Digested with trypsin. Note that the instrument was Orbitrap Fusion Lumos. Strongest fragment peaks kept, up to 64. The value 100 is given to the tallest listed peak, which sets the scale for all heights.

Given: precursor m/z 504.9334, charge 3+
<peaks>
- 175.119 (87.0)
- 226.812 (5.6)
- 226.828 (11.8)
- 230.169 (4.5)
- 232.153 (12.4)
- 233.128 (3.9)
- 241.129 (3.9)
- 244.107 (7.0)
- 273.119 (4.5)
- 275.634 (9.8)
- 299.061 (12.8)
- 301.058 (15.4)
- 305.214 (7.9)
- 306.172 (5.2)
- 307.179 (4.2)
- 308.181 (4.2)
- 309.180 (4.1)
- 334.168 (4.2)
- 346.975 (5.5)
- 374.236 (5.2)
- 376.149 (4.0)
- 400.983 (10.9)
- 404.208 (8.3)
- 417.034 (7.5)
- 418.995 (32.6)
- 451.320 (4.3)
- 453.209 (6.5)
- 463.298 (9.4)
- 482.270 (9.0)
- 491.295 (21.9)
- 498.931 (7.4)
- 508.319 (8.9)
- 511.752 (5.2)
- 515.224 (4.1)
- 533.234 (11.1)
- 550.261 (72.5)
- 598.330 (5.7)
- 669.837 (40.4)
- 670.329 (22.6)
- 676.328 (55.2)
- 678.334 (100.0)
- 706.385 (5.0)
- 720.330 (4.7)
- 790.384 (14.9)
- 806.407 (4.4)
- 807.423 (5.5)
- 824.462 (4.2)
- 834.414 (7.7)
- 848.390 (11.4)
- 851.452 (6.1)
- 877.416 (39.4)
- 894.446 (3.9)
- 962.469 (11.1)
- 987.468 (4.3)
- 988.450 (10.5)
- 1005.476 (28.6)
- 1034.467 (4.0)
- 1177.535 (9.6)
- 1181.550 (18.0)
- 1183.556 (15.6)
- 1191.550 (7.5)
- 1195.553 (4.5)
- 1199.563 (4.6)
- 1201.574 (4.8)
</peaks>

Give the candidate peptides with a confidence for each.
(tmtpro)-WQSTRPYDR
Reliability: very high

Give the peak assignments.
- y1, 175.12
- y3, 453.21
- y4, 550.26
- y4^2, 275.63
- y6^2, 404.21
- y7, 894.45
- y8^2, 511.75
- b1, 491.30
- b3, 706.39
- b4, 807.42
- b5^2, 482.27
- b8^2, 669.84
- y2-NH3, 273.12
- y4-NH3, 533.23
- y6-NH3, 790.38
- y7-NH3, 877.42
- y8-NH3, 1005.48
- a1, 463.30
- p-H2O^3, 498.93
- internal PYD, 376.15
- tag ion, 305.21

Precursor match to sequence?
The expected m/z is 504.9341, making the error -1.4 ppm.

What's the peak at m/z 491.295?
Assignment for m/z 491.295: b1, i.e. the first residue (W), charge 1+.

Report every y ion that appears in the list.
y1, y3, y4, y6, y7 and y8.